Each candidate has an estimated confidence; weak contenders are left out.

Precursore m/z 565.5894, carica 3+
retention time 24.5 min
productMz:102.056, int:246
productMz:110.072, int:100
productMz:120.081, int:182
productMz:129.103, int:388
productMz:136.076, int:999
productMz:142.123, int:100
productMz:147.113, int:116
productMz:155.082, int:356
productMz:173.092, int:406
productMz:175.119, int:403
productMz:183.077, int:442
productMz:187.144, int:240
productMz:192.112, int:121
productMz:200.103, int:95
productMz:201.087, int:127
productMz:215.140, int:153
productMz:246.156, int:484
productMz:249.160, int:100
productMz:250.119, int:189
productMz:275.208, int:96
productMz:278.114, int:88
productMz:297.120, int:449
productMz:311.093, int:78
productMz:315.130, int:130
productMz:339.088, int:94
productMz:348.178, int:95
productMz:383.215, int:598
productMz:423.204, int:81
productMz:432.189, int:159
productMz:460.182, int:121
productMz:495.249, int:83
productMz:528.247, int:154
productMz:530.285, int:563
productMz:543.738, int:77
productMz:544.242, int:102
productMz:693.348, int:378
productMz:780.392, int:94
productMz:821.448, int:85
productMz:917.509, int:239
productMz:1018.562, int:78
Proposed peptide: EANYIGSDKYFHAR with an aluminium ion in place of three protons (+23.958 Da) (unlocalised) (0.90)
Neutral mass: 1693.746 Da
Labelled peaks: 175.12 y1, 246.16 y2, 383.22 y3, 192.11 y3^2+, 530.29 y4, 693.35 y5, 821.45 y6, 201.09 b2, 315.13 b3, 543.74 y9-H2O^2+, 183.08 b2-H2O, 297.12 b3-H2O, 460.18 b4-H2O, 102.06 a1, 173.09 a2, 250.12 NY-CO internal, 278.11 NY internal, 110.07 immonium H, 120.08 immonium F, 136.08 immonium Y, 544.24 y9-H2O^2+ isotope

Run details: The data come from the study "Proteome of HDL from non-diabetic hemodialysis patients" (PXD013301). The sample comes from Homo sapiens. The peptides come from proteins digested with trypsin. Instrument | Q Exactive.